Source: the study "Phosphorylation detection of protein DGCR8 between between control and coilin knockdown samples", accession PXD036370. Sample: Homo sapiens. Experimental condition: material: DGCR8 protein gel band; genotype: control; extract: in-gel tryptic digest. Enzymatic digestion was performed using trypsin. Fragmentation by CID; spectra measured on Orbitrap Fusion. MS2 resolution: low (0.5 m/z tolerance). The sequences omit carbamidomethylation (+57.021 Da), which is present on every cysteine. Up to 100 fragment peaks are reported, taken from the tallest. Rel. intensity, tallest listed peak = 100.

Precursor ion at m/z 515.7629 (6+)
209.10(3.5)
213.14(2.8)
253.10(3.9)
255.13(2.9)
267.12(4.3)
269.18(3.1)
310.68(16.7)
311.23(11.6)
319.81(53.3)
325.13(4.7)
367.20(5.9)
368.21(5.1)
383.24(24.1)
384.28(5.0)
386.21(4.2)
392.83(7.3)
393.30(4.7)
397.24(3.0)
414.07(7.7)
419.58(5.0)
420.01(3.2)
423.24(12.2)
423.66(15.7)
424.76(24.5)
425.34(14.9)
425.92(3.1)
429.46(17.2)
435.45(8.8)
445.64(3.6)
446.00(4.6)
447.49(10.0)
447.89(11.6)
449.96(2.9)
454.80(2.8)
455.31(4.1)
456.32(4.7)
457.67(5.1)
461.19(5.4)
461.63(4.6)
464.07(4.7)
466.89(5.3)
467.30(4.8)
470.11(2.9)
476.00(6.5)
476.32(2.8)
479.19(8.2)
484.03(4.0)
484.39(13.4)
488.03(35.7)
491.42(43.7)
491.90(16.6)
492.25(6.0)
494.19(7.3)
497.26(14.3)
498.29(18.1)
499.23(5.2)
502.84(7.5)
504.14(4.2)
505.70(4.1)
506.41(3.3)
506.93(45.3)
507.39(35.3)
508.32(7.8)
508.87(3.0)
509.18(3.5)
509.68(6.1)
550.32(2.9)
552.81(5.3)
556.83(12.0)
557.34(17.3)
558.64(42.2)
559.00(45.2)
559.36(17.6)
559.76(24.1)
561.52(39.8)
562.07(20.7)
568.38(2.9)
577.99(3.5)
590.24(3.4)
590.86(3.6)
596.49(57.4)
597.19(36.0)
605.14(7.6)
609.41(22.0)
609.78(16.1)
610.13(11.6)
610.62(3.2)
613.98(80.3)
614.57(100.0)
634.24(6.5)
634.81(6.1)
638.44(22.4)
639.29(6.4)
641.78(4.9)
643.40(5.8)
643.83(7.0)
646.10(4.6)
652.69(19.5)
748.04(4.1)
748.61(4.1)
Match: GRPPTEPLPDGWIM[Oxidation]TFHNSGVPVYLHR
How sure: 85%
Mods: oxidation on M14
Calculated mass: 3088.5341 Da
Precursor mass error: -0.1 ppm
Share of listed intensity explained: 19%
Bond coverage: 7 of 26
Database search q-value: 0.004
Protein: Microprocessor complex subunit DGCR8 (DGCR8, Q8WYQ5)
Residues: 296-322
Protein's organism: Homo sapiens
Order not shown by the fragments: G1-P3, P4-E6, P7-L8, P9-G11, M14-Y24, L25-R27
Assigned peaks:
b3: 311.23
b6++: 319.81
b8++: 424.76
y3: 425.34
y14+++: 558.64
b11++: 559.36
y15+++: 596.49
b6: 638.44
b6 isotope: 639.29